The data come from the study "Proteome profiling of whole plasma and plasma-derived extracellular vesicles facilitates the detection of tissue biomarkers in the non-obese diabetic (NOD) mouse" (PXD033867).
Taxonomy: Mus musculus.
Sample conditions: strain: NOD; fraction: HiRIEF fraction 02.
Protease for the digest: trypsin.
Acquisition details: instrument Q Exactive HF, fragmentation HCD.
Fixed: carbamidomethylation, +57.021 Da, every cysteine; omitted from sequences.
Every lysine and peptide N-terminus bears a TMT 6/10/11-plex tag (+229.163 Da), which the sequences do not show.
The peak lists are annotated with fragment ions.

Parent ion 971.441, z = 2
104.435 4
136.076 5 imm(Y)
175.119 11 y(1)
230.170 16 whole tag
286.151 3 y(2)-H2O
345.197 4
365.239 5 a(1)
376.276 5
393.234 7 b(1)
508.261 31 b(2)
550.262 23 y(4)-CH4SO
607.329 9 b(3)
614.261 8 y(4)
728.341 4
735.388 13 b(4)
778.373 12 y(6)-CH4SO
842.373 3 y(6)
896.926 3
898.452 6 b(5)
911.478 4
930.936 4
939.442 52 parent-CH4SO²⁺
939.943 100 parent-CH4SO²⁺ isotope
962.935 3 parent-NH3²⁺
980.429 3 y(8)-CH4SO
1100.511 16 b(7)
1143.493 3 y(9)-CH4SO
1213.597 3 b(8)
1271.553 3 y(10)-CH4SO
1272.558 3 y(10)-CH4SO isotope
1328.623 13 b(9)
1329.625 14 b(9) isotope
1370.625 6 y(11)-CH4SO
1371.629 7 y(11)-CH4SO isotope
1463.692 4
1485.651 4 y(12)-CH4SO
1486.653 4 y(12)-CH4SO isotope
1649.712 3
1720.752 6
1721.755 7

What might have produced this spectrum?
YDVQYSDIDYM(ox)ER
Est. probability: 99%

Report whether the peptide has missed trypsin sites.
No.